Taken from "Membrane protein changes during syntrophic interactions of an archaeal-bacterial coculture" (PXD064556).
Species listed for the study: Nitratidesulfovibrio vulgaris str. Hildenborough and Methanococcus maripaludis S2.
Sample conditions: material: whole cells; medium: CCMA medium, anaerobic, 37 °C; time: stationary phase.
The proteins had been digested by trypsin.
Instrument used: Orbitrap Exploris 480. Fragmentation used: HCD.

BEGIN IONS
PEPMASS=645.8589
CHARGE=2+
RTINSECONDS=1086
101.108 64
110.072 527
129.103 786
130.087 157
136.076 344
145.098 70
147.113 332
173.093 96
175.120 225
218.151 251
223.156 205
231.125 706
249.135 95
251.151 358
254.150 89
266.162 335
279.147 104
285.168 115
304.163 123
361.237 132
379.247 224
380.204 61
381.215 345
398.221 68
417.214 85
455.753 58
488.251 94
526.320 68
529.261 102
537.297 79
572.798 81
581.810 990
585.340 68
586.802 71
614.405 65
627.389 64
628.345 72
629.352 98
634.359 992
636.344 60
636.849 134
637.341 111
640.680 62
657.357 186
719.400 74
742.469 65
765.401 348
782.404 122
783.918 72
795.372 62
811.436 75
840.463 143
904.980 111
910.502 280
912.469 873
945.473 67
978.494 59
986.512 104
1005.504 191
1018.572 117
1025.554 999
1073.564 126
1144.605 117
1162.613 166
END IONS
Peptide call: KHLFMPGVYAK
Est. probability: 99%
Mods: none | Chemical formula: C62H95N15O13S | Matched intensity: 75% | Bond coverage: 9 of 10 | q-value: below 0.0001 | Taxon: Nitratidesulfovibrio vulgaris | Residues the ladder does not order: P6-G7
Fragment matches:
1025.554 → y9
634.359 → y6
581.810 → y10++
912.469 → y8
129.103 → y1-H2O
110.072 → imm H
251.151 → int. HL
765.401 → y7
381.215 → y3
136.076 → imm Y
266.162 → b2
147.113 → y1
910.502 → b8
218.151 → y2
379.247 → b3
223.156 → int. HL-CO
657.357 → b5
1162.613 → y10
130.087 → y1-NH3
636.849 → parent-H2O++
361.237 → b3-H2O
1073.564 → b9
1144.605 → b10
637.341 → parent-NH3++
529.261 → int. HLFM
249.135 → b2-NH3
488.251 → int. PGVYA
254.150 → int. PGV
417.214 → int. PGVY
811.436 → b7
526.320 → b4
398.221 → int. HLF
101.108 → a1
455.753 → b8++